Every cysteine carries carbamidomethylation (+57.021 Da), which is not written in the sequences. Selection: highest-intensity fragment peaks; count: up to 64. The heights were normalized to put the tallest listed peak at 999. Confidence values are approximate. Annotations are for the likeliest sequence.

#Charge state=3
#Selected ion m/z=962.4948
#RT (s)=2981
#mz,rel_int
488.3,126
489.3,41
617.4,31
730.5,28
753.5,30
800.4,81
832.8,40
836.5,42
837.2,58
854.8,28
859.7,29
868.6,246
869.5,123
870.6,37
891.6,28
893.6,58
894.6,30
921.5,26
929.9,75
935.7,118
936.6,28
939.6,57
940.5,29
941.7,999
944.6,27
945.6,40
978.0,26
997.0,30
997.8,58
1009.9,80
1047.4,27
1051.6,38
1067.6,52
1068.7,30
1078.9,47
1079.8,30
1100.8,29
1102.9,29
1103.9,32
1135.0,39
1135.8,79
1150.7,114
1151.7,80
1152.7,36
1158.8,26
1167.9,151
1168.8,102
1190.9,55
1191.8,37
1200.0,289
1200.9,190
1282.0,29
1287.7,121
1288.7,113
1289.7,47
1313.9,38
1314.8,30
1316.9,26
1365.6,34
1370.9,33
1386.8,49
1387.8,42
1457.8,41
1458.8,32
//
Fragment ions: 488.3 (y(4)), 489.3 (y(4) isotope), 617.4 (y(5)), 730.5 (y(6)), 753.5 (b(7)), 800.4 (b(21)^3+ or b(15)^2+), 868.6 (b(16)^2+ or b(8)), 893.6 (y(7)), 894.6 (y(7) isotope), 921.5 (b(9)-H2O), 939.6 (b(9)), 940.5 (b(9) isotope), 1067.6 (b(10)), 1068.7 (b(10) isotope), 1150.7 (y(9)), 1200.0 (b(21)^2+), 1287.7 (y(10)), 1288.7 (y(10) isotope), 1316.9 (y(23)^2+), 1386.8 (y(11)), 1387.8 (y(11) isotope), 1457.8 (y(12)), 1458.8 (y(12) isotope)
Sequence: RPAAEVEDAKTM(ox)IAVHWAYLEPMLK - 0.99
Formula: C130H205N33O37S2; Share of listed intensity explained: 35%; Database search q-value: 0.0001; Species: Chlamydomonas reinhardtii; Precursor neutral mass: 2884.463 Da

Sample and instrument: The specimen is from Chlamydomonas reinhardtii. The sample: run type: fraction series; material: whole cells; fraction: 50. The enzyme used for digestion was trypsin. The spectra were recorded with CID fragmentation. The fragment scans are low resolution (about ±0.5 m/z).